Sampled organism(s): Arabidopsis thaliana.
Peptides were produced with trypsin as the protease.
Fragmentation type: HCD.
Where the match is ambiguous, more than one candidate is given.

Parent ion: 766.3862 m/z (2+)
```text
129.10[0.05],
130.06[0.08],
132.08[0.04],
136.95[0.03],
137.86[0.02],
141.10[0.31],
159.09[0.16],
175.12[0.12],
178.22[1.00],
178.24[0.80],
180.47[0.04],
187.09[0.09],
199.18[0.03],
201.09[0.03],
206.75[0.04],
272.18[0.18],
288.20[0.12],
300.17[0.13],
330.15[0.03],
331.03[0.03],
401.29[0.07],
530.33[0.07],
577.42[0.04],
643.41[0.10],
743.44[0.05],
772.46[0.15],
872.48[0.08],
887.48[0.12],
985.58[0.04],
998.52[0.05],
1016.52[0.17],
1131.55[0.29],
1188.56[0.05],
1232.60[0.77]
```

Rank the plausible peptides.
{"LWTDEDEIELLR": 0.99}

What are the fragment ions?
1232.60 (y10), 1131.55 (y9), 272.18 (a2), 1016.52 (y8), 159.09 (Imm-W), 772.46 (y6), 300.17 (b2), 288.20 (y2), 175.12 (y1), 887.48 (y7), 643.41 (y5), 530.33 (y4), 401.29 (y3), 998.52 (y8-18)

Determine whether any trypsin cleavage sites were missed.
No site was missed.